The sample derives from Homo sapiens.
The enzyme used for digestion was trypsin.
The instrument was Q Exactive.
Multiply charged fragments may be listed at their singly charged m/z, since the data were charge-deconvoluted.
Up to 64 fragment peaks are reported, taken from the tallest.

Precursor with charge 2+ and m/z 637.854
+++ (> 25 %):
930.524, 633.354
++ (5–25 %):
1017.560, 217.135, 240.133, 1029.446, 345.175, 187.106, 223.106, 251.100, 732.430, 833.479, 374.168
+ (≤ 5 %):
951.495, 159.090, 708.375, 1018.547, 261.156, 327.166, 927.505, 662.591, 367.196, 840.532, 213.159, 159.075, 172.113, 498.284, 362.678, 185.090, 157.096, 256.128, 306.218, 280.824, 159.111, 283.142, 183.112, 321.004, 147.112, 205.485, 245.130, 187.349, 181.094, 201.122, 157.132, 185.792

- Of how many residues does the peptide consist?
  Residue count: 12.

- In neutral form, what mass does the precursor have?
  1273.693 Da, i.e. (m/z − 1.00728) × 2.

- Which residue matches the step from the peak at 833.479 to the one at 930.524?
  A gap of 97.045 fits proline (P), residue mass 97.053.

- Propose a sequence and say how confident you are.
  ASVSPTVPEFLK (99%)

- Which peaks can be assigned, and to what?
  147.112 -> y1, 157.096 -> int SP-CO, 159.075 -> b2, 159.111 -> int SV-CO, 183.112 -> int TV-H2O, 185.090 -> int SP, 187.106 -> int SV, 201.122 -> int TV, 240.133 -> b3-H2O, 327.166 -> b4-H2O, 345.175 -> b4, 374.168 -> int PEF, 633.354 -> y5, 732.430 -> y6, 833.479 -> y7, 930.524 -> y8, 1017.560 -> y9

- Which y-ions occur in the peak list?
  y1, y5, y6, y7, y8 and y9.

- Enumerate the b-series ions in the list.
  b2 and b4.

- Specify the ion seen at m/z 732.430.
  What appears at m/z 732.430 is y6, namely the last 6 residues (VPEFLK), charge 1+.

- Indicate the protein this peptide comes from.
  Myocardin-related transcription factor B (MRTFB, Q9ULH7), residues 222 to 233.